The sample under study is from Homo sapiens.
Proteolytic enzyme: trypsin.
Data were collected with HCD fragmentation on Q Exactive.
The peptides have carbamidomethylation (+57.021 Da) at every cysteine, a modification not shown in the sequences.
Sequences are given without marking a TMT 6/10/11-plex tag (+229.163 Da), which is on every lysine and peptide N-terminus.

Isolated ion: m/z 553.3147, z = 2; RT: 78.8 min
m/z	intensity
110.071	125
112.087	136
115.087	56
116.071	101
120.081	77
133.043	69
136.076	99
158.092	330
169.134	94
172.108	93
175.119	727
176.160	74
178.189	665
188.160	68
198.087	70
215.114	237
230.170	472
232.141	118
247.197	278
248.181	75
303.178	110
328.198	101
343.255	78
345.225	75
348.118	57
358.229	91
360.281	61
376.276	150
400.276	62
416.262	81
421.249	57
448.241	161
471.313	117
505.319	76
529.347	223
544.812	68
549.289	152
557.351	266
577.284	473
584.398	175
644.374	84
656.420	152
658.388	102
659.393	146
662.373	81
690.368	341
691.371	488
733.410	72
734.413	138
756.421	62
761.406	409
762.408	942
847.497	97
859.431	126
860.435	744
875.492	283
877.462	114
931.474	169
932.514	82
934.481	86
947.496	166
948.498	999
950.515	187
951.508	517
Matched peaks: 112.09 = imm. R-NH3; 158.09 = y1-NH3+; 175.12 = y1+; 215.11 = y2-NH3+; 230.17 = intact tag; 232.14 = y2+; 328.20 = y3-NH3+; 345.23 = y3+; 416.26 = y4+; 448.24 = b1+; 529.35 = y5+; 549.29 = a2+; 577.28 = b2+; 658.39 = y6+; 662.37 = a3+; 690.37 = b3+; 733.41 = a4+; 761.41 = b4+
Possible identities:
- W[Dioxidation]ELALGR | very likely, 90%
Formula: C47[13C]4H81N12[15N]O14
Monoisotopic mass: 1104.6130 Da
Precursor mass error: +1.6 ppm
Bond coverage: 6 of 6
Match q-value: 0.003
Protein's organism: Homo sapiens